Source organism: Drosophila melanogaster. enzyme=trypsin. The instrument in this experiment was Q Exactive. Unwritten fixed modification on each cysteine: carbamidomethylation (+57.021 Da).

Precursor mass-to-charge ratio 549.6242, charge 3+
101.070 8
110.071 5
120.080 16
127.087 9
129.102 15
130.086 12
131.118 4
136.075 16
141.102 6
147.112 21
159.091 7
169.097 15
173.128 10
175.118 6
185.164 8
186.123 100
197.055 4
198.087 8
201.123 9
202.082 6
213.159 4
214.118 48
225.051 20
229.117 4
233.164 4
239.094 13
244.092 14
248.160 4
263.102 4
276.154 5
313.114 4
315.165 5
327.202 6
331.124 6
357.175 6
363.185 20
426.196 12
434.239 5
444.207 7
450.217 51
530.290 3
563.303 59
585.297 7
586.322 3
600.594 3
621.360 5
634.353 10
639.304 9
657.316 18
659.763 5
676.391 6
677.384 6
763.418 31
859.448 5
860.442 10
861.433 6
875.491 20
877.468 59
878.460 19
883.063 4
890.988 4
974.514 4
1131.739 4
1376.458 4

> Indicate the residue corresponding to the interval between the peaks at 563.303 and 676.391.
Peak-to-peak difference 113.088; matches leucine or isoleucine (L/I), residue mass 113.084.

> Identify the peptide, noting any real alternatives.
1) NVIDQSINSLLSSEK	0.99

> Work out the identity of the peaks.
* 101.070 = imm Q
* 129.102 = y1-H2O
* 130.086 = y1-NH3
* 147.112 = y1
* 173.128 = SI-CO internal
* 185.164 = VI-CO internal
* 186.123 = a2
* 201.123 = SI internal
* 202.082 = NS internal
* 213.159 = VI internal
* 214.118 = b2
* 229.117 = ID internal
* 244.092 = DQ internal
* 276.154 = y2
* 313.114 = DQS-H2O internal
* 315.165 = SIN internal
* 327.202 = b3
* 331.124 = DQS internal
* 357.175 = IDQ internal
* 363.185 = y3
* 444.207 = IDQS internal
* 450.217 = y4
* 530.290 = y10-H2O^2+
* 563.303 = y5
* 639.304 = b6-H2O
* 657.316 = b6
* 676.391 = y6
* 763.418 = y7
* 859.448 = y8-H2O
* 860.442 = y8-NH3
* 877.468 = y8